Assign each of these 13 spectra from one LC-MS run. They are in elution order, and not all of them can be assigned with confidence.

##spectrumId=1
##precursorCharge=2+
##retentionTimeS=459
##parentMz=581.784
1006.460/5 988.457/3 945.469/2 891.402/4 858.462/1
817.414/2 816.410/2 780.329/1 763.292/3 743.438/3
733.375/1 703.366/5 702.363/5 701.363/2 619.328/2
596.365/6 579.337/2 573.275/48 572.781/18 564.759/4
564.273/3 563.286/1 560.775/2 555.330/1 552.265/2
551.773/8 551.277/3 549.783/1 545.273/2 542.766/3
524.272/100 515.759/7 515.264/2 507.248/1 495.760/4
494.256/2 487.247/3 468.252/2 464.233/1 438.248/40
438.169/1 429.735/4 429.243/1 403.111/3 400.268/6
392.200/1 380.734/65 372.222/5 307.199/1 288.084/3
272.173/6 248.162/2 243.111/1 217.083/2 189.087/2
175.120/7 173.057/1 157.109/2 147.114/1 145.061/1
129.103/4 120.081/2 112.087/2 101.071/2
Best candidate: DGDDFGRKPR
Confidence: 0.90
Peak labels:
ion	m/z
y1 +R	175.12
y2 +P	272.17
y3 +K	400.27
y5(2+) +GR	307.20
y6(2+) +F	380.73
y7(2+) +D	438.25
y8(2+) +D	495.76
y9(2+) +G	524.27
b2 +DG	173.06
b3 +D	288.08
b4 +D	403.11
b8	891.40
b9 +P	988.46
y1-H2O	157.11
y5-NH3	596.37
y6-NH3	743.44
y6-NH3(2+)	372.22
y7-NH3	858.46
y7-H2O(2+)	429.24
y7-NH3(2+)	429.74
y8-NH3(2+)	487.25
y9-H2O(2+)	515.26
y9-NH3(2+)	515.76
a2	145.06
precursor-H2O(2+)	572.78
precursor-NH3(2+)	573.28
imm(R-NH3)	112.09
imm(F)	120.08

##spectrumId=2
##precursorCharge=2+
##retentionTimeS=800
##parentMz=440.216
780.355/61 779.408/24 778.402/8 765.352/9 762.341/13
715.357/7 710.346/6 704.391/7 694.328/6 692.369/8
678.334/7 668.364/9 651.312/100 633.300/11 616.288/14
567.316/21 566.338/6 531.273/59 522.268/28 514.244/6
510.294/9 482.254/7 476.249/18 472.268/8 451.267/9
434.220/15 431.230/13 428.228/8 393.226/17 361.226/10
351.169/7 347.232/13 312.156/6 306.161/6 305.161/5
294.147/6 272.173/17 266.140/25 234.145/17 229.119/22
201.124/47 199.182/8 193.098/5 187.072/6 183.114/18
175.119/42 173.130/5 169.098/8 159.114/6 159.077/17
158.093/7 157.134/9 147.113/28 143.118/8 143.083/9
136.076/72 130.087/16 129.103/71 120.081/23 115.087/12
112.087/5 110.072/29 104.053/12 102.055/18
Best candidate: VEEEAFR
Confidence: 0.99
Peak labels:
ion	m/z
y1 +R	175.12
y3 +AF	393.23
y4 +E	522.27
y5 +E	651.31
y6 +E	780.36
b2 +VE	229.12
y1-NH3	158.09
y2-NH3	305.16
y5-H2O	633.30
y6-H2O	762.34
a2	201.12
imm(E)	102.06
imm(R-NH3)	112.09
imm(F)	120.08

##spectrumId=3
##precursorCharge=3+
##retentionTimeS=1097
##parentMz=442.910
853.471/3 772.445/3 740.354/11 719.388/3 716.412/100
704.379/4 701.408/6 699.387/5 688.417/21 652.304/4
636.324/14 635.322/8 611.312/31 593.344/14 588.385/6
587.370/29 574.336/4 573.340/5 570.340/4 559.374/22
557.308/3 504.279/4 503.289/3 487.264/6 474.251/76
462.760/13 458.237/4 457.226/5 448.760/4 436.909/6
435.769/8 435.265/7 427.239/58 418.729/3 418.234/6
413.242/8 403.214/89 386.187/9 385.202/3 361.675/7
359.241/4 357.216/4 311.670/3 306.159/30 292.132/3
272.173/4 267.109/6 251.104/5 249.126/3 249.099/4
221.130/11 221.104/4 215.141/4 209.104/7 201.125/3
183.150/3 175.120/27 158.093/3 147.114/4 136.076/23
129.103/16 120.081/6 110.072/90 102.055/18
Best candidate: RLFGIEHAPMR
Confidence: 0.99
Peak labels:
ion	m/z
y1 +R	175.12
y2 +M	306.16
y3 +P	403.21
y4 +A	474.25
y5 +H	611.31
y6 +E	740.35
b5	587.37
b6 +E	716.41
b7 +H	853.47
b7(2+)	427.24
b8(2+) +A	462.76
y1-NH3	158.09
y3-H2O	385.20
y3-NH3	386.19
y4-NH3	457.23
y6-H2O(2+)	361.68
b5-NH3	570.34
b6-NH3	699.39
b7-H2O(2+)	418.23
b7-NH3(2+)	418.73
a5	559.37
a6	688.42
precursor-H2O(3+)	436.91
internal HA	209.10
internal EH-H2O	249.10
internal EH	267.11
imm(E)	102.06
imm(H)	110.07
imm(F)	120.08

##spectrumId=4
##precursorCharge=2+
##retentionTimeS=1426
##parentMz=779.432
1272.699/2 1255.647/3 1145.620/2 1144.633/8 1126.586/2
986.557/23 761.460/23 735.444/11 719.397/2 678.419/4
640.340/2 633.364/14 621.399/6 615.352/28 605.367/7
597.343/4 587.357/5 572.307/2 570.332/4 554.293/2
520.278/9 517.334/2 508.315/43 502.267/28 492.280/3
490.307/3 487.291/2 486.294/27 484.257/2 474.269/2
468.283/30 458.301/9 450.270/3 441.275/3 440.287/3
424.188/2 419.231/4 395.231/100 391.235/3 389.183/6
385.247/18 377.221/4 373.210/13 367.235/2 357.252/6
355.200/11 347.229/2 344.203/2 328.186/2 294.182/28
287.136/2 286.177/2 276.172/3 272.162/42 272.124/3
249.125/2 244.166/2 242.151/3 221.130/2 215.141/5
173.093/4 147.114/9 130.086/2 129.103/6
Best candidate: TAIQGTPAVSDAVLSK
Confidence: 0.90
Peak labels:
ion	m/z
y1 +K	147.11
y3 +LS	347.23
y5 +AV	517.33
y7 +SD	719.40
y10 +PAV	986.56
y12 +GT	1144.63
y13 +Q	1272.70
b2 +TA	173.09
b3 +I	286.18
b6 +QGT	572.31
y1-H2O	129.10
y1-NH3	130.09
y13-NH3	1255.65
b6-H2O	554.29

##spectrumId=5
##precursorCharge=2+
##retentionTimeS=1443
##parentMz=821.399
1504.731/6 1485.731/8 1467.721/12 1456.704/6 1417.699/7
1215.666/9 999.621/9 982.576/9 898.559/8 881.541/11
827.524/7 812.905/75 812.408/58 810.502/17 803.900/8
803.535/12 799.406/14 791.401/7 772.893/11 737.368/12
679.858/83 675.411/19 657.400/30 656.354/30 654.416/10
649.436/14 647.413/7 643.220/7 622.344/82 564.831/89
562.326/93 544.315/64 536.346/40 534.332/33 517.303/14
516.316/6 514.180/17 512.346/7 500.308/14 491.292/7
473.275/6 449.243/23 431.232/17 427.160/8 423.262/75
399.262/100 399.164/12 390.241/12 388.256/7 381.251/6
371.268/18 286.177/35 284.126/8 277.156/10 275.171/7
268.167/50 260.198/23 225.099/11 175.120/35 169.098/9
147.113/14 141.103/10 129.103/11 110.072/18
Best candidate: HSDSPAAQSIMELGAK
Confidence: 0.60
Next best: HSDSPAAQAIM[Oxidation]ELGAK [0.30]
Peak labels (best match):
ion	m/z
y1 +K	147.11
y3 +GA	275.17
y4 +L	388.26
y5 +E	517.30
y14	1417.70
y15 +S	1504.73
b2 +HS	225.10
b4 +DS	427.16
y1-H2O	129.10
a4	399.16
imm(H)	110.07

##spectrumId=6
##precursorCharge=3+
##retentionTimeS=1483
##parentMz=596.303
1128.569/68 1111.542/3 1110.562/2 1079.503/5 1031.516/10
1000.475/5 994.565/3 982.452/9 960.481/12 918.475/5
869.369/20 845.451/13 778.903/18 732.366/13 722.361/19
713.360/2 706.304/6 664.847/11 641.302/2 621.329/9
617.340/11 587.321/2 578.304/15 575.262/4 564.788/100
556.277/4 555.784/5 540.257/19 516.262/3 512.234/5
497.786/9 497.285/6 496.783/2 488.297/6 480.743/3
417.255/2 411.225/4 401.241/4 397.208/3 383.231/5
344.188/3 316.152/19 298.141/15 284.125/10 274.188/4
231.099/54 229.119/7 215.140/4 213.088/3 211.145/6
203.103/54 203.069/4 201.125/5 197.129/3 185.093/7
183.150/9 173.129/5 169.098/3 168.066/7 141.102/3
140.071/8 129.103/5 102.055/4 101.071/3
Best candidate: TEIDSLPADLDEANRK
Confidence: 0.99
Peak labels:
ion	m/z
y3 +NRK	417.26
y4 +A	488.30
y5 +E	617.34
y6 +D	732.37
y7 +L	845.45
y8 +D	960.48
y8(2+)	480.74
y9 +A	1031.52
y9(2+)	516.26
y10 +P	1128.57
y10(2+)	564.79
y11(2+) +L	621.33
y12(2+) +S	664.85
y13(2+) +D	722.36
y14(2+) +I	778.90
b2 +TE	231.10
y1-H2O	129.10
y10-H2O	1110.56
y10-NH3	1111.54
y10-H2O(2+)	555.78
y10-NH3(2+)	556.28
y13-H2O(2+)	713.36
b2-H2O	213.09
a2	203.10
internal PA-CO	141.10
internal PA	169.10
internal SL-CO	173.13
internal LP-CO	183.15
internal SL	201.13
internal DS	203.07
internal LP	211.15
internal ID	229.12
internal PAD	284.13
internal IDS-H2O	298.14
internal IDS	316.15
internal LPAD	397.21
internal PADLD	512.23
imm(E)	102.06

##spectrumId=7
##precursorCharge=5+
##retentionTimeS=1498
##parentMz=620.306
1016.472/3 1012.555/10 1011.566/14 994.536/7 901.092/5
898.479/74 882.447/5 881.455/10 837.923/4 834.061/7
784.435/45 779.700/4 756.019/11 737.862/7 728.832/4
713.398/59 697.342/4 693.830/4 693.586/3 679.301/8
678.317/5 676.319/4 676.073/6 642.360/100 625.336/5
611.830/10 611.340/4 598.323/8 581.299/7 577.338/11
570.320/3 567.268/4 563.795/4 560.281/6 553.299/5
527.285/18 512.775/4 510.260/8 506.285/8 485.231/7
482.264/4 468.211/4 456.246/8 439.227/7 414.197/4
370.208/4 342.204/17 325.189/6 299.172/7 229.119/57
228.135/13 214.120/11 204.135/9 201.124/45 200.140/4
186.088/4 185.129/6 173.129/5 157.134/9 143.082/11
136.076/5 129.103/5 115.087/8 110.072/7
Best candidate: AAALASLYAPHHMIGHVSWDGSQHGADAAR
Confidence: 0.90
Peak labels:
ion	m/z
y6	560.28
y7 +H	697.34
y10(2+) +GSQ	485.23
y13(2+) +SWD	679.30
y14(2+) +V	728.83
y19(2+)	1016.47
y21(3+) +PH	756.02
y22(3+) +A	779.70
y23(3+) +Y	834.06
b2 +AA	143.08
b3 +A	214.12
a2	115.09
imm(H)	110.07
imm(Y)	136.08
Probably mixed in: DLLNAAPNNLGK [z=2] - y2 204.14, b2 229.12, b3 342.20, b4 456.25, b5 527.29, b6 598.32, y6 642.36, y7 713.40, y8 784.44, y9 898.48, y10 1011.57

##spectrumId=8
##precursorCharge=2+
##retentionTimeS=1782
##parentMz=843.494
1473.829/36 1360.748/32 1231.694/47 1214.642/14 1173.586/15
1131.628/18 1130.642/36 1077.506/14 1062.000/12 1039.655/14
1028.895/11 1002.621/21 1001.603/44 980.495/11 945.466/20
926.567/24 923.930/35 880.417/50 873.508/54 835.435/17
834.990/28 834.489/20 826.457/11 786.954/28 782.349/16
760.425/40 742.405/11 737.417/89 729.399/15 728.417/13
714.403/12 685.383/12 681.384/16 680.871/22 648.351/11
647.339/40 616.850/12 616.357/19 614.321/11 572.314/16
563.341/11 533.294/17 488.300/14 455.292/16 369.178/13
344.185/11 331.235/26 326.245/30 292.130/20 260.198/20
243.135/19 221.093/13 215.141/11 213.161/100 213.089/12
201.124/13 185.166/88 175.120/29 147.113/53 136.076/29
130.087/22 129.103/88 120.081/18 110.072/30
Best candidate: IVLETEKLLNSDALK
Confidence: 0.99
Peak labels:
ion	m/z
y1 +K	147.11
y2 +L	260.20
y3 +A	331.24
y5 +SD	533.29
y6 +N	647.34
y7 +L	760.43
y8 +L	873.51
y9 +K	1001.60
y10 +E	1130.64
y11 +T	1231.69
y11(2+)	616.36
y12 +E	1360.75
y12(2+)	680.87
y13 +L	1473.83
y13(2+)	737.42
y14(2+) +V	786.95
b2 +IV	213.16
b3 +L	326.25
b4 +E	455.29
b6 +TE	685.38
b8 +KL	926.57
b9 +L	1039.66
y1-H2O	129.10
y1-NH3	130.09
y7-H2O	742.41
y13-H2O(2+)	728.42
a2	185.17
precursor-H2O(2+)	834.49
precursor-NH3(2+)	834.99
internal LE-CO	215.14
internal LE	243.14
internal LET	344.19

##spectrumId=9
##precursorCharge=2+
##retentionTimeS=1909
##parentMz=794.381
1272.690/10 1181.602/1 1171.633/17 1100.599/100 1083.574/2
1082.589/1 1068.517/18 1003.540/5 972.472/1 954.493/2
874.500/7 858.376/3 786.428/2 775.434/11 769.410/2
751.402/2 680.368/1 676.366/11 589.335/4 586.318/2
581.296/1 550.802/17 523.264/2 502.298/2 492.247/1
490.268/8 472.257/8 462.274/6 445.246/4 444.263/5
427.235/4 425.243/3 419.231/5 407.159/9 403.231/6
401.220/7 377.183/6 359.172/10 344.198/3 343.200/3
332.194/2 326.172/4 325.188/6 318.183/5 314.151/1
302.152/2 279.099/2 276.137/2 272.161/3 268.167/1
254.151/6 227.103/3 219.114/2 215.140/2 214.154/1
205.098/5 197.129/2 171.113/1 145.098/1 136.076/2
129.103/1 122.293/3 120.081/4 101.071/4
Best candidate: YDQLPIGYDFSNR
Confidence: 0.90
Peak labels:
ion	m/z
y4	523.26
y7 +GYD	858.38
y9 +PI	1068.52
y10 +L	1181.60
b2 +YD	279.10
b3 +Q	407.16
y3-NH3	359.17
imm(Q)	101.07
imm(F)	120.08
imm(Y)	136.08

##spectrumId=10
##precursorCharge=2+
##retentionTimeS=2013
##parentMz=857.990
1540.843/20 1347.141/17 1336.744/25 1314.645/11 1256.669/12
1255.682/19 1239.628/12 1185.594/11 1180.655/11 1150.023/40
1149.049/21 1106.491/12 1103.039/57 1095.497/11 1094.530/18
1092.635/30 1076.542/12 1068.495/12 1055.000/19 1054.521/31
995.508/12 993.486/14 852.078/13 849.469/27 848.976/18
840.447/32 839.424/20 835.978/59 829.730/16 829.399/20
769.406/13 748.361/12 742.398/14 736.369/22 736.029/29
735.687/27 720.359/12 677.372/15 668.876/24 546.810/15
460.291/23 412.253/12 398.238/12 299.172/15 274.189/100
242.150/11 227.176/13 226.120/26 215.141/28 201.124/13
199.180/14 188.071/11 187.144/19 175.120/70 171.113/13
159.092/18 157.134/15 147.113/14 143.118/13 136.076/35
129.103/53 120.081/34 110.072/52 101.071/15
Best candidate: TLFPFPRPAVETLAR
Confidence: 0.60
Next best: another sequence or form [0.40]
Peak labels:
ion	m/z
y1 +R	175.12
y4 +TLA	460.29
b2 +TL	215.14
b11	1255.68
b14 +TLA	1540.84
y7-NH3	742.40
y10-NH3	1092.64
y10-NH3(2+)	546.81
y12-NH3	1336.74
y12-NH3(2+)	668.88
a2	187.14
precursor-H2O(2+)	848.98
precursor-NH3(2+)	849.47
imm(F)	120.08

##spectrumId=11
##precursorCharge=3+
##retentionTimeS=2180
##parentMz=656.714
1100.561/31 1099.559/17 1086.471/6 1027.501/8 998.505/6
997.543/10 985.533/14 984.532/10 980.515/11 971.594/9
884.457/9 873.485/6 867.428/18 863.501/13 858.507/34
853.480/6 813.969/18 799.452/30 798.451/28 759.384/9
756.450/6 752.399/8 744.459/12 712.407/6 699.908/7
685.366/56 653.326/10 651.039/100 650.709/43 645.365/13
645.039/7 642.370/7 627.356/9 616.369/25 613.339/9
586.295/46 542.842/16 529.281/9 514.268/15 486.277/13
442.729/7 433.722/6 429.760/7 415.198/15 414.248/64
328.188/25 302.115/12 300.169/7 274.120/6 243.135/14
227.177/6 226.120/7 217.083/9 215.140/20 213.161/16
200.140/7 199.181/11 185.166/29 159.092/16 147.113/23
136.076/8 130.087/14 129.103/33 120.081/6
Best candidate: QGNKELVDLINKGIEAVK
Confidence: 0.90
Peak labels:
ion	m/z
y1 +K	147.11
y6	616.37
y7 +K	744.46
y8 +N	858.51
y8(2+)	429.76
y9 +I	971.59
y10(2+) +L	542.84
b8	884.46
b8(2+)	442.73
b9 +L	997.54
y1-H2O	129.10
y1-NH3	130.09
b6-NH3	653.33
b7-NH3	752.40
b8-NH3	867.43
b8-H2O(2+)	433.72
b9-NH3	980.52
precursor-H2O(3+)	650.71
precursor-NH3(3+)	651.04
internal GNK	300.17
Probably mixed in: VLDWLVGDPAAR [z=2] - b2 213.16, b3 328.19, y4 414.25, b4 514.27, y6 586.30, b5 627.36, y7 685.37, y8 798.45, y9 984.53, y10 1099.56

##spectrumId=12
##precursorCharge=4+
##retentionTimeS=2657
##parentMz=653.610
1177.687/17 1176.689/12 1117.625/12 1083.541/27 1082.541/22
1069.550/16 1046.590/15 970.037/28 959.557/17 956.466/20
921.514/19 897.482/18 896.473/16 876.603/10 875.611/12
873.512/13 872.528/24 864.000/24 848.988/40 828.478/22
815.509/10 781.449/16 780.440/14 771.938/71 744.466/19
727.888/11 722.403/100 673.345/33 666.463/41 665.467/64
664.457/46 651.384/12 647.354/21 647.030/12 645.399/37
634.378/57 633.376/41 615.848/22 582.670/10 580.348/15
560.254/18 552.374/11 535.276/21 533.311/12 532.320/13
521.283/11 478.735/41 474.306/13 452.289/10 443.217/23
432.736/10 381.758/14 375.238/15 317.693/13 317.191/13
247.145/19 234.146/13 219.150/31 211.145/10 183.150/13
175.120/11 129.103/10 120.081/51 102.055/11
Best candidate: VDHAHLPDALVNVGRDVESLVLSR
Confidence: 0.90
Peak labels:
ion	m/z
y1 +R	175.12
y3 +LS	375.24
y4 +V	474.31
y11(2+)	615.85
y13(2+) +NV	722.40
y14(2+) +V	771.94
y15(2+) +L	828.48
y16(2+) +A	864.00
y17(2+) +D	921.51
y18(2+) +P	970.04
y18(3+)	647.03
b6	673.35
b8(2+) +PD	443.22
b9 +A	956.47
b9(2+)	478.74
b10 +L	1069.55
b10(2+)	535.28
b17-NH3(2+)	896.47
imm(E)	102.06

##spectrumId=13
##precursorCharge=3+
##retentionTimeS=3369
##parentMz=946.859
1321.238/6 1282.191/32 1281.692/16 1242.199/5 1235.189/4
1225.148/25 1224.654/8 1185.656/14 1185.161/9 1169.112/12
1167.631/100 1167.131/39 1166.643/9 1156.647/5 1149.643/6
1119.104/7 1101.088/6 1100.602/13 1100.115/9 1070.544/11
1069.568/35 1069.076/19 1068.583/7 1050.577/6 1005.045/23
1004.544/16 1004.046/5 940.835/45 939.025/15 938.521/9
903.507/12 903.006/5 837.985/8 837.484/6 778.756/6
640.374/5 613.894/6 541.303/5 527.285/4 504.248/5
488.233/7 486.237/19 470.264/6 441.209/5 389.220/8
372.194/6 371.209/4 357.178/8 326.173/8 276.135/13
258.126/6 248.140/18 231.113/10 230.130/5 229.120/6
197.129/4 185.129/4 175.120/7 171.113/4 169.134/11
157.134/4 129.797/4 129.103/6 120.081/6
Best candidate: IADAGVILDLAVHDIDVMAFLANSKVK
Confidence: 0.60
Next best: another sequence or form [0.40]
Peak labels:
ion	m/z
y20(2+)	1100.12
y21(2+) +I	1156.65
b2 +IA	185.13
b6	527.29
b7 +I	640.37
y1-H2O	129.10
b24-NH3(2+)	1224.65
a2	157.13
imm(F)	120.08

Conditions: The study's record names Nitratidesulfovibrio vulgaris str. Hildenborough and Methanococcus maripaludis S2. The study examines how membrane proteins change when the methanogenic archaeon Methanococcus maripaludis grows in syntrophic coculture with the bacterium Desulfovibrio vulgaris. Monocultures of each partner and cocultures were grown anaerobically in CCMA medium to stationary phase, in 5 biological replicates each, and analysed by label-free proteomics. Proteolysis was carried out with trypsin. Instrument: Orbitrap Exploris 480; fragmentation: HCD.